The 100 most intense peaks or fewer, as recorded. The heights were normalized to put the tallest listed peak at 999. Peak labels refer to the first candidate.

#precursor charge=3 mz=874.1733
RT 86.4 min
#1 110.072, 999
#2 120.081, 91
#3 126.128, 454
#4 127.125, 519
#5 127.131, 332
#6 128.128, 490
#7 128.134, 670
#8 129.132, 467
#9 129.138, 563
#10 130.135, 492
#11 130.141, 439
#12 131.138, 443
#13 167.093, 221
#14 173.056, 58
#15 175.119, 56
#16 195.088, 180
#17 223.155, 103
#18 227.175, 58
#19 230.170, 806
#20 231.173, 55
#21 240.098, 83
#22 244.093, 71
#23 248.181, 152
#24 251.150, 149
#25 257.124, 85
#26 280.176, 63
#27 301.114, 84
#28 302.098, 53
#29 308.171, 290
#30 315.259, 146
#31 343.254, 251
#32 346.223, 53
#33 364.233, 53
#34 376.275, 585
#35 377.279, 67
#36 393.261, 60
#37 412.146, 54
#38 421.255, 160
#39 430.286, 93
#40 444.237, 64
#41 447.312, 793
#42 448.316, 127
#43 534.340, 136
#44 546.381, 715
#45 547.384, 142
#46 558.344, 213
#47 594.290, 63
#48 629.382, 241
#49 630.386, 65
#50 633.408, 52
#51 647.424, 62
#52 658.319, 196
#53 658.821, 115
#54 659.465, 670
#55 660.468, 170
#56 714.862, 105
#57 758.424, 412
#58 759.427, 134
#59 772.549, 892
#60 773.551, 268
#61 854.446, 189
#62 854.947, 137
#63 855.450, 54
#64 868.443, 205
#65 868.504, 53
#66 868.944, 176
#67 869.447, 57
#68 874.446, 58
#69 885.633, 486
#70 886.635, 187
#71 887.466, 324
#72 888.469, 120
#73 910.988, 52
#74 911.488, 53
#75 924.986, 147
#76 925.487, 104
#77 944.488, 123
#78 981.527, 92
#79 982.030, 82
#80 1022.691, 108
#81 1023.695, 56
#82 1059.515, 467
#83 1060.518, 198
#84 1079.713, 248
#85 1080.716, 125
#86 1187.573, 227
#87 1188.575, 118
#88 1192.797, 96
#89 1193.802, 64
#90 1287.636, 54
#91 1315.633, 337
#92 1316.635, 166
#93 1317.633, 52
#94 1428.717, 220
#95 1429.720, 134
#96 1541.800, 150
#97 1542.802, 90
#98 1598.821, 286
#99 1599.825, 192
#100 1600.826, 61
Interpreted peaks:
376.28: y(1)
447.31: y(2)
546.38: y(3)
659.47: y(4)
772.55: y(5)
885.63: y(6)
1022.69: y(7)
1079.71: y(8)
1192.80: y(9)
343.25: b(1)
430.29: b(2)
558.34: b(3)
629.38: b(4)
758.42: b(5)
887.47: b(6)
944.49: b(7)
1059.52: b(8)
1187.57: b(9)
1315.63: b(10)
1428.72: b(11)
1541.80: b(12)
1598.82: b(13)
868.44: b(14)^2
924.99: b(15)^2
981.53: b(16)^2
315.26: a(1)
1287.64: a(10)
868.50: p-NH3^3
167.09: GH-CO internal
173.06: GD internal
195.09: GH internal
223.16: HL-CO internal
227.18: LL internal
244.09: DQ internal
251.15: HL internal
257.12: QQ internal
301.11: GDQ internal
302.10: EGD internal
308.17: LGH internal
364.23: HLL internal
421.26: LLGH internal
110.07: Imm-H
230.17: intact tag
126.13: reporter ion
127.13: reporter ion
127.13: reporter ion
128.13: reporter ion
128.13: reporter ion
129.13: reporter ion
129.14: reporter ion
130.14: reporter ion
130.14: reporter ion
131.14: reporter ion
231.17: intact tag M+1
377.28: y(1) M+1
448.32: y(2) M+1
547.38: y(3) M+1
630.39: b(4) M+1
660.47: y(4) M+1
759.43: b(5) M+1
773.55: y(5) M+1
868.94: b(14)^2 M+1
869.45: b(14)^2 M+2
886.64: y(6) M+1
888.47: b(6) M+1
925.49: b(15)^2 M+1
982.03: b(16)^2 M+1
1023.70: y(7) M+1
1060.52: b(8) M+1
1080.72: y(8) M+1
1188.58: b(9) M+1
1193.80: y(9) M+1
1316.64: b(10) M+1
1317.63: b(10) M+2
1429.72: b(11) M+1
1542.80: b(12) M+1
1599.83: b(13) M+1
1600.83: b(13) M+2
Best hit: (+229.16)-ISQAEEGDQQLLGHLLLVAK(+229.16)
Conf.: 99%
PTMs: a TMT 6/10/11-plex tag on the N-terminus and a TMT 6/10/11-plex tag on K20
Elemental formula: C111[13C]8H200N28[15N]2O35
Mass error: -0.8 ppm
Intensity explained: 91%
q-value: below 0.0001
Residues whose order the peaks leave open: none

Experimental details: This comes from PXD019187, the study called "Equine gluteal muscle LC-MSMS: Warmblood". The biological material was derived from Equus caballus. The protein sample was treated with trypsin for digestion. Analysis was carried out on Q Exactive HF.